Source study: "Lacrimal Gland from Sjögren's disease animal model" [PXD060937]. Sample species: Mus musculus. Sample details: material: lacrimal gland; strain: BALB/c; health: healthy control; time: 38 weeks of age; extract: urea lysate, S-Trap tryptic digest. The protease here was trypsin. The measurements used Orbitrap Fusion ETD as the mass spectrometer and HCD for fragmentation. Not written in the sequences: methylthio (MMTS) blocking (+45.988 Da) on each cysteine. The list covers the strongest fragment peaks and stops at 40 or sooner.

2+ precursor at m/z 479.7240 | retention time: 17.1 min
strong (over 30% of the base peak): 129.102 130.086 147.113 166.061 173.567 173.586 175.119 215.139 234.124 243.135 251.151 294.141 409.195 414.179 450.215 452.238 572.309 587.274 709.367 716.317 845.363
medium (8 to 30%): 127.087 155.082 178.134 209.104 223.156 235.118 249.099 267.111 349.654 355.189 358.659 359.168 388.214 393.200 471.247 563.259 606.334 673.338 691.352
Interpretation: IEEHGSMR [90%]
Explained intensity: 38%
Bonds covered: 5 of 7
Order not fixed by the main ion series: G5-M7
Assigned peaks:
175.119 y1 +R
450.215 y4 +GSM
587.274 y5 +H
294.141 y5 2+
716.317 y6 +E
358.659 y6 2+
845.363 y7 +E
243.135 b2 +IE
349.654 y6-H2O 2+
414.179 y7-H2O 2+
215.139 a2